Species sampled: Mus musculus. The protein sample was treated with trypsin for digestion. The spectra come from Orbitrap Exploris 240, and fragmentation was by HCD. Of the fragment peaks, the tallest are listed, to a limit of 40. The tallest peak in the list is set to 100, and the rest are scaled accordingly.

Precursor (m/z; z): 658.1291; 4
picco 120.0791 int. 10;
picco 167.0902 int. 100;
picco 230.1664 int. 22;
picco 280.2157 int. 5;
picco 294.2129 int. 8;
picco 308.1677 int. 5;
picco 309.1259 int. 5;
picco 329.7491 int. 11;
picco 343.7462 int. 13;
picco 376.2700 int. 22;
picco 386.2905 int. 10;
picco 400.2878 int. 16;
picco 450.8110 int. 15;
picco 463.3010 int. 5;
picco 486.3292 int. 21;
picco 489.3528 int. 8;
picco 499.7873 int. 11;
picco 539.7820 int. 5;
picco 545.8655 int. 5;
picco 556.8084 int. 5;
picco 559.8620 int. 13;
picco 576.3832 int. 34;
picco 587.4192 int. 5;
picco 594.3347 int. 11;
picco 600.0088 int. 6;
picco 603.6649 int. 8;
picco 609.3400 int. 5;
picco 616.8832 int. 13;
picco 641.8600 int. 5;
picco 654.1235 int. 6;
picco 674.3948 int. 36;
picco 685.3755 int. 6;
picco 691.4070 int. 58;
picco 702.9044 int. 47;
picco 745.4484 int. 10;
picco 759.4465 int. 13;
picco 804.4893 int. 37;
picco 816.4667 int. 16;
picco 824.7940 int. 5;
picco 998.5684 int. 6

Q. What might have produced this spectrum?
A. [TMT6plex]-K[TMT6plex]VITAFNDGLNH[Carbamidomethyl]LDSLK[TMT6plex] (90%)

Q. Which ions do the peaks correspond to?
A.
691.4070 y(4)
702.9044 b(9)²⁺
804.4893 y(5)
674.3948 b(8)²⁺
576.3832 y(3)
230.1664 intact tag
376.2700 y(1)
486.3292 b(5)²⁺
400.2878 b(3)²⁺
816.4667 b(11)²⁺
450.8110 b(4)²⁺
343.7462 b(2)²⁺
616.8832 b(7)²⁺
759.4465 b(10)²⁺
559.8620 b(6)²⁺
499.7873 y(6)²⁺
120.0791 immonium F
294.2129 b(1)²⁺
489.3528 y(2)
685.3755 b(14)³⁺
998.5684 y(6)
587.4192 b(1)
556.8084 y(7)²⁺
641.8600 y(9)²⁺
309.1259 NH[Carbamidomethyl] internal
609.3400 b(12)³⁺
308.1677 H[Carbamidomethyl]L internal

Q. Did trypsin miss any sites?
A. 1 skipped, after K1.

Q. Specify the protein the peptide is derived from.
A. Hemoglobin subunit beta-1 (Hbb-b1, P02088), residues 67 to 83; the same sequence is also encoded elsewhere (other genes: 2).

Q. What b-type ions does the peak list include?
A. b1, b2, b3, b4, b5, b6, b7, b8, b9, b10, b11, b12 and b14.

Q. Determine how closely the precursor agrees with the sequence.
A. The m/z should be 658.1375 in theory, so the error is -12.7 ppm.